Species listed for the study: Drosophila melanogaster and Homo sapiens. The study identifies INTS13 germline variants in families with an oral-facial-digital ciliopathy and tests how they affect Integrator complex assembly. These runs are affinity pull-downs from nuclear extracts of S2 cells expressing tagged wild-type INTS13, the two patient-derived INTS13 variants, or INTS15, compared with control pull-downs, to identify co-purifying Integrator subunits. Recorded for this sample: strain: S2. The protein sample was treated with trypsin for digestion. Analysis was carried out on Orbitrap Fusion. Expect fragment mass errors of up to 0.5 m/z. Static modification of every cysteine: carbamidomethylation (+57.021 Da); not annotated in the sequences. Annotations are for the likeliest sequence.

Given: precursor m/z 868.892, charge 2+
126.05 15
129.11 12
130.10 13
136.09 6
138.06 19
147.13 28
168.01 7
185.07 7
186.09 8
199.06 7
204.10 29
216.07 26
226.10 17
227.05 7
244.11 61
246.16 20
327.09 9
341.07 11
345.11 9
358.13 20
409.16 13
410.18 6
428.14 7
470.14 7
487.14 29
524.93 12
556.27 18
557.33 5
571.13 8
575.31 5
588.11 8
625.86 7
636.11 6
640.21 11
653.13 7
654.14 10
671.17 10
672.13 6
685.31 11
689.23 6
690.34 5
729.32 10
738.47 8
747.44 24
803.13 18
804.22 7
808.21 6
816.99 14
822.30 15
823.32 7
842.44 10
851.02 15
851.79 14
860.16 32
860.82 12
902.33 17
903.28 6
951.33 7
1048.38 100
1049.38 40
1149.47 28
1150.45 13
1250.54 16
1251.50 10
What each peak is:
* 147.13 = y1
* 246.16 = y2
* 409.16 = y3
* 556.27 = y4
* 685.31 = y5
* 822.30 = y6
* 951.33 = y7
* 1048.38 = y8
* 524.93 = y8++
* 1149.47 = y9
* 575.31 = y9++
* 1250.54 = y10
* 625.86 = y10++
* 747.44 = y12++
* 244.11 = b2
* 358.13 = b3
* 487.14 = b4
* 588.11 = b5
* 689.23 = b6
* 129.11 = y1-H2O
* 130.10 = y1-NH3
* 738.47 = y12-H2O++
* 226.10 = b2-H2O
* 341.07 = b3-NH3
* 470.14 = b4-NH3
* 571.13 = b5-NH3
* 671.17 = b6-H2O
* 216.07 = a2
* 860.16 = parent-H2O++
* 136.09 = immonium Y
* 557.33 = y4 iso1
* 823.32 = y6 iso1
* 1049.38 = y8 iso1
* 1150.45 = y9 iso1
* 1251.50 = y10 iso1
Assignment: NENETTPEHEFYVK
Estimated probability: 99%
Runners-up: none
Molecular formula: C76H109N19O28
Monoisotopic mass: 1735.7689 Da
Bond coverage: 12 of 13
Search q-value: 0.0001
Source protein: Integrator complex subunit 10 (IntS10, Q9VZM7)
Residues: 91-104
Organism: Drosophila melanogaster